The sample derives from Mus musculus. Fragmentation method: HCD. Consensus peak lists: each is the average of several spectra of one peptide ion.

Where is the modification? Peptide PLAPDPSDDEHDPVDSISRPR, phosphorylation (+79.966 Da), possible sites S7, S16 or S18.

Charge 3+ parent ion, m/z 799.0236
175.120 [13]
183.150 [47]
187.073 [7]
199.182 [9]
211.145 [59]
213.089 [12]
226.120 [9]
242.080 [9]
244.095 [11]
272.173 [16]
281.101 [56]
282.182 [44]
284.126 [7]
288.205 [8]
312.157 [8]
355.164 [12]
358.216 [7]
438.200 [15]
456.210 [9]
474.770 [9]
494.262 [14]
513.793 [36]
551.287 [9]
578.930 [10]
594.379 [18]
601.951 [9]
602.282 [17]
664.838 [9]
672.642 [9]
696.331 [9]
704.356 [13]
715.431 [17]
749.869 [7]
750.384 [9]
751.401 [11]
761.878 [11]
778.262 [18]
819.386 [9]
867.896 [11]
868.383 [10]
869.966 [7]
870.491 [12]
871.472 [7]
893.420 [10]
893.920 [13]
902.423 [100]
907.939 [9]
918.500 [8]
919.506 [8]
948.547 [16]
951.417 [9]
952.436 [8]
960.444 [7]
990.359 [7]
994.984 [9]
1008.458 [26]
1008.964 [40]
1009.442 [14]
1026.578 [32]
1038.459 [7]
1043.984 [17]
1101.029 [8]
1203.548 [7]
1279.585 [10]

The fragment evidence, y9++ at 513.793, y6 at 715.431 and y9 at 1026.578, agrees with S7 but not with S16. The ion evidence from y9++ at 513.793, y6 at 715.431 and y9 at 1026.578 matches a modified S7 and not a modification on S18. site: S7 | peptide: PLAPDPS[Phospho]DDEHDPVDSISRPR.

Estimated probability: 99%
Fragment annotation: y1 at 175.120; a2 at 183.150; b2 at 211.145; int PD at 213.089; y2 at 272.173; b3 at 282.182; int APD at 284.126; int DPV at 312.157; y6++ at 358.216; b5 at 494.262; y9++ at 513.793; y12++ at 704.356; y6 at 715.431; y13++ at 761.878; y14++ at 819.386; y16-H3PO4++ at 902.423; y16++ at 951.417; y18-H3PO4++ at 1008.458; y18-H3PO4++ isotope at 1008.964; y9 at 1026.578; y19-H3PO4++ at 1043.984